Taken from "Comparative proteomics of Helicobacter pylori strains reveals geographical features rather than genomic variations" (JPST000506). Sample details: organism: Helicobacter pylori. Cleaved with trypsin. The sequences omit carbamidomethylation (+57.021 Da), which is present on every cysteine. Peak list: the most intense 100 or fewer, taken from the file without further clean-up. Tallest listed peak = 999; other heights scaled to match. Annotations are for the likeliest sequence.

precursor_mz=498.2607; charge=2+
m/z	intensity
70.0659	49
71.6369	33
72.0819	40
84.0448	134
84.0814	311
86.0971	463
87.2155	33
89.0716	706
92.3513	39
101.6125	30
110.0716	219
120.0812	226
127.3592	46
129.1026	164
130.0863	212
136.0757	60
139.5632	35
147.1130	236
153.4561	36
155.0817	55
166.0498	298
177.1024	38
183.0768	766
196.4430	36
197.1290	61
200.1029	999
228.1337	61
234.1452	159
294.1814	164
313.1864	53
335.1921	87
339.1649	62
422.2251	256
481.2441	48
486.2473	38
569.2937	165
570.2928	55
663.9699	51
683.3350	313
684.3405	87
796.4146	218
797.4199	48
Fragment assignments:
y1 +K	147.1130
y2 +S	234.1452
y3 +T	335.1921
y4 +S	422.2251
y5 +F	569.2937
y6 +N	683.3350
y7 +I	796.4146
b2 +AQ	200.1029
b3 +I	313.1864
y1-H2O	129.1026
y1-NH3	130.0863
b2-NH3	183.0768
internal-IN	228.1337
Q-NH3 immonium	84.0448
K-NH3 immonium	84.0814
L/I immonium	86.0971
F immonium	120.0812
y5 iso1	570.2928
y6 iso1	684.3405
y7 iso1	797.4199
Best match: AQINFSTSK - almost certain, 99%
Modified residues: none
Calculated mass: 994.5084 Da
Matched intensity: 70%
Cleavages seen: 7 of 8
Protein: Cadmium, zinc and cobalt-transporting ATPase (cadA, Q59465)
Protein positions: 31-39
Precursor neutral mass: 994.507 Da
Order taken from the database: A1-Q2